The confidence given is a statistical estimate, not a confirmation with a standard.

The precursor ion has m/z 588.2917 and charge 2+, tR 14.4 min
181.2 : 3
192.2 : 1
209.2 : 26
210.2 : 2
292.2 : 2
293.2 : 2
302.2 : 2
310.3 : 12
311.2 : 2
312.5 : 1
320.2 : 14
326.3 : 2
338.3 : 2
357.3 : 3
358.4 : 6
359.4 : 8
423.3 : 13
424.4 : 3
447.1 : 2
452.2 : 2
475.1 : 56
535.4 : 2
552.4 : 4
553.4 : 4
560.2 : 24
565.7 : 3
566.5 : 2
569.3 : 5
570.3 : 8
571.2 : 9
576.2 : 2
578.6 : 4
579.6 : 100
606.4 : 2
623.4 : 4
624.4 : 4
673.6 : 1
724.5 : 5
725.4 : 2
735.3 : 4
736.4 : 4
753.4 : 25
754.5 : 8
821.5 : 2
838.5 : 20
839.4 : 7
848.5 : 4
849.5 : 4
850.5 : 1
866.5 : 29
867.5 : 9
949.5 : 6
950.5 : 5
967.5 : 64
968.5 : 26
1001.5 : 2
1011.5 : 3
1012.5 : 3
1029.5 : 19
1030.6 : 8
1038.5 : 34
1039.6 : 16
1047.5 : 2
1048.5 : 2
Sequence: HAENTAELYK, probable
Elemental formula: C51H78N14O18
Calculated monoisotopic mass: 1174.5619 Da
Precursor mass error: +5.9 ppm
Bonds covered: 9 of 9
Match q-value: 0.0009
Order not shown by the fragments: none
Matched peaks: 310.3 is y2 | 423.3 is y3 | 552.4 is y4 | 623.4 is y5 | 724.5 is y6 | 838.5 is y7 | 967.5 is y8 | 1038.5 is y9 | 209.2 is b2 | 338.3 is b3 | 452.2 is b4 | 624.4 is b6 | 753.4 is b7 | 866.5 is b8 | 1029.5 is b9 | 292.2 is y2-H2O | 293.2 is y2-NH3 | 821.5 is y7-NH3 | 949.5 is y8-H2O | 320.2 is b3-H2O | 735.3 is b7-H2O | 848.5 is b8-H2O | 1011.5 is b9-H2O | 181.2 is a2 | 579.6 is p-H2O(2+) | 754.5 is b7 isotope | 839.4 is y7 isotope | 867.5 is b8 isotope | 968.5 is y8 isotope | 1030.6 is b9 isotope | 1039.6 is y9 isotope

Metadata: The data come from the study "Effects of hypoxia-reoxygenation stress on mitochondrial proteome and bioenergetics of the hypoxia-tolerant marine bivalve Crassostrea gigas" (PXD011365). Material from Magallana gigas was analysed. Recorded for this sample: material: gill mitochondria. Protein cleavage by trypsin. Note that fragmentation was by CID. Fragment masses are of low resolution, good to about 0.5 m/z.